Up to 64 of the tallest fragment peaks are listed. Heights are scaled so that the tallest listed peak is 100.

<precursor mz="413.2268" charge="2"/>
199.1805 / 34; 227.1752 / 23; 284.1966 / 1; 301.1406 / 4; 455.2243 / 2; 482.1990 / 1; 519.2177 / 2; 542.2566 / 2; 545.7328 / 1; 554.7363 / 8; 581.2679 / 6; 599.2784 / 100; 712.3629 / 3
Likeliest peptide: LLGSAHEV (45%); or LIGSEHGL (30%); or LLGSEGIH (20%)
Measured neutral mass: 824.439 Da
Peak labels, assuming the first: y6 (599.2784) | a2 (199.1805) | b2 (227.1752) | y6-18 (581.2679) | y7 (712.3629) | y5 (542.2566) | y4 (455.2243) | b3 (284.1966)

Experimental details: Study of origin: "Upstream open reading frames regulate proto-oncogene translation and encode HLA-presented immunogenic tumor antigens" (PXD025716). The sample under study is from Homo sapiens. No protease digestion was performed before the peptides were measured. Peptide fragmentation: CID.